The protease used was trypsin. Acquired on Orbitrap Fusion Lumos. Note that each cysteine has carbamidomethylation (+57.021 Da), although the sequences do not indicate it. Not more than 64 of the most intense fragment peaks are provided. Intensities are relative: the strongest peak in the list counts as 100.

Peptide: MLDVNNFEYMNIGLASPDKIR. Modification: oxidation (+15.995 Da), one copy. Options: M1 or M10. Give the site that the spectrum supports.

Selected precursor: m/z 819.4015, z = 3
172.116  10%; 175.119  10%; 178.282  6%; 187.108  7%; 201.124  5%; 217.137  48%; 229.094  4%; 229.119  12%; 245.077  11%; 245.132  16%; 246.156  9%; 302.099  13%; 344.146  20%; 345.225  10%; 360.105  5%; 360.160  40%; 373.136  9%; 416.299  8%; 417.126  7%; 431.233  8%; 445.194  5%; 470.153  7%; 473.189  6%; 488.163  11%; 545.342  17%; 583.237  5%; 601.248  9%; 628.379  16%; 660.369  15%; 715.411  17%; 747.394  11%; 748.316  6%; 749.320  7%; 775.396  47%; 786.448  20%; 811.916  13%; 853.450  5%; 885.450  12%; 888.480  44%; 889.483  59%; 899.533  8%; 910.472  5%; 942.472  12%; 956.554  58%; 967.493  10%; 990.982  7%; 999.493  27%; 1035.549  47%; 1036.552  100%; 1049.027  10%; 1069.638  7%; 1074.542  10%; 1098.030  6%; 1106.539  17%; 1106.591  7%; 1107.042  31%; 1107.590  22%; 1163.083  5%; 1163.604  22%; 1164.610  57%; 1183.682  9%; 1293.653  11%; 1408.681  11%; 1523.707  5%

Modification at M10 explains b3 at 360.160, y17 2+ at 999.493 and y19 2+ at 1106.539; modification at M1 does not. Assigned site M10: MLDVNNFEYM[+15.9949]NIGLASPDKIR.

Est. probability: 0.99
Marked peaks: 956.554 is y9, 217.137 is a2, 360.160 is b3, 1107.042 is y19 2+ iso1, 999.493 is y17 2+, 786.448 is y7, 715.411 is y6, 1106.539 is y19 2+, 628.379 is y5, 245.132 is b2, 811.916 is y14 2+, 942.472 is y16 2+, 885.450 is y15 2+, 747.394 is y13 2+, 967.493 is y17-CH4SO 2+, 175.119 is y1, 1074.542 is y19-CH4SO 2+, 1049.027 is y18 2+, 1183.682 is y11, 899.533 is y8, 416.299 is y3, 990.982 is y17-NH3 2+, 1069.638 is y10, 1098.030 is y19-NH3 2+, 1163.083 is y20 2+, 853.450 is y15-CH4SO 2+, 910.472 is y16-CH4SO 2+